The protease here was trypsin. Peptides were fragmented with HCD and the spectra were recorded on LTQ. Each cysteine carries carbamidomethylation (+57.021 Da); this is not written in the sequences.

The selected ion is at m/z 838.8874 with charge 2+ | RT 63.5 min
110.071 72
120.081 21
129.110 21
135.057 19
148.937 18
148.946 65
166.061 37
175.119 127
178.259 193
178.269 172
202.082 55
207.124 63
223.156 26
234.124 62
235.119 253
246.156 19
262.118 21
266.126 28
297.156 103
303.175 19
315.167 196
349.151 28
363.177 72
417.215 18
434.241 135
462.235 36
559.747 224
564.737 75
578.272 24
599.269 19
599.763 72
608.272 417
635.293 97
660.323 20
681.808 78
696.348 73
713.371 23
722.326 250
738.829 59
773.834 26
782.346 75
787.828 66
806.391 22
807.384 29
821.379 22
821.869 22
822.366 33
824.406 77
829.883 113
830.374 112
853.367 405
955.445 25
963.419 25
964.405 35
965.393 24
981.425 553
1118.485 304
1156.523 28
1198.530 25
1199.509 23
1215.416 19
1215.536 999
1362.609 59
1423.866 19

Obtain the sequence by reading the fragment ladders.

In neutral form, the 2+ precursor at m/z 838.8874 has a mass of 1675.760 Da.

y series, read from the C-terminus, beginning at water plus a proton (19.018):
y1 175.119: +156.101 = R
y2 303.175: +128.056 = Q
y 578.272: +275.097 = a gap consistent with M(+15.99) + Q
y 635.293: +57.021 = G
y 722.326: +87.033 = S
y 853.367: +131.041 = M
y 981.425: +128.058 = Q
y 1118.485: +137.060 = H
y 1215.536: +97.051 = P
y 1362.609: +147.073 = F
Remaining mass between the last y ion and MH+: 314.16 = a gap consistent with K + W

The b series is read from the N-terminus and starts from a proton (1.007):
b 315.167: +314.160 = a gap consistent with K + W
b 462.235: +147.068 = F
b 696.348: +234.113 = a gap consistent with A + Y, or F + S, or H + P
b 824.406: +128.058 = Q
b 955.445: +131.039 = M
b 1156.523: +201.078 = a gap consistent with N + S

Across the two ladders, b 1156.523 to the complement of y 578.272: 57.02 = G
Across the two ladders, b 1156.523 to the complement of y 303.175: 218.08 = a gap consistent with A + M(+15.99), or M + S

Sequence with mass gaps: <gap 314.160>FPHQMSGG<gap 218.08>QR.

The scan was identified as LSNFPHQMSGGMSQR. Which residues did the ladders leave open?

- LSN: calculated 314.159, observed 314.160
- MS: calculated 218.073, observed 218.08
The peptide's calculated mass is 1675.756 Da.

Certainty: high
Peak labels:
immonium H 110.071
immonium F 120.081
y1 175.119
SN internal 202.082
PH-CO internal 207.124
NF-CO internal 234.124
PH internal 235.119
NF internal 262.118
HQ internal 266.126
b3-H2O 297.156
y2 303.175
b3 315.167
SNF internal 349.151
PHQ internal 363.177
a4 434.241
b4 462.235
y10++ 559.747
y5 578.272
y11-H2O++ 599.269
y11-NH3++ 599.763
y11++ 608.272
y6 635.293
y12++ 681.808
b6 696.348
y7 722.326
y13++ 738.829
y14-NH3++ 773.834
y14++ 782.346
b7-H2O 806.391
b7-NH3 807.384
b7 824.406
precursor-H2O++ 829.883
precursor-NH3++ 830.374
y8 853.367
b8 955.445
y9-H2O 963.419
y9-NH3 964.405
y9 981.425
y10 1118.485
b11 1156.523
y11 1215.536
y12 1362.609